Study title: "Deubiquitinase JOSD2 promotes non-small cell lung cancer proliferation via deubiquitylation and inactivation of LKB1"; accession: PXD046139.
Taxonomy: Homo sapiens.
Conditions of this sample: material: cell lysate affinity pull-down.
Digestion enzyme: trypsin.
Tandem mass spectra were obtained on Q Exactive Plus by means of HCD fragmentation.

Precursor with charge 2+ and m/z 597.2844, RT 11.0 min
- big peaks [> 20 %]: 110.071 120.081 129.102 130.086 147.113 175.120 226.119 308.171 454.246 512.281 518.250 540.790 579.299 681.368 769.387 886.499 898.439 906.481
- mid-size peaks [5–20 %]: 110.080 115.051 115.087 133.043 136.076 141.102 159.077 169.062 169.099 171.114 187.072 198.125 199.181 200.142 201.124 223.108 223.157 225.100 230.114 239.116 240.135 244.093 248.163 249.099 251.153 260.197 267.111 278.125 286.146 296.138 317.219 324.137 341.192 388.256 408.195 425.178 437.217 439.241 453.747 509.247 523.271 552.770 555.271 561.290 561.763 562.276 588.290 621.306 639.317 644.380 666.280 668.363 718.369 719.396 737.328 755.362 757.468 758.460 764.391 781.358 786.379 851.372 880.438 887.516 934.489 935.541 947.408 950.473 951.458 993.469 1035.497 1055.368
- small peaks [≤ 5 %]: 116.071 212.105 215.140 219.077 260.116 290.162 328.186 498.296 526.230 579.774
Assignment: ASHETLFC[Carbamidomethyl]TK [0.99]
Chemical formula: C51H80N14O17S
Calculated monoisotopic mass: 1192.5547 Da
Protein's organism: Homo sapiens
Neutral mass: 1192.554 Da
Identified fragments: immonium H 110.071 | y1-H2O 129.102 | y8++ 518.250 | y1 147.113 | y6 769.387 | y7 898.439 | immonium F 120.081 | y1-NH3 130.086 | b3 296.138 | precursor-H2O++ 588.290 | y3 408.195 | y2 248.163 | y8-H2O++ 509.247 | b3-H2O 278.125 | immonium C(cam) 133.043 | b6-H2O 621.306 | y9++ 561.763 | y8 1035.497 | b6 639.317 | b7 786.379 | y7-H2O 880.438 | b2 159.077 | b4 425.178 | y9-H2O++ 552.770 | b5 526.230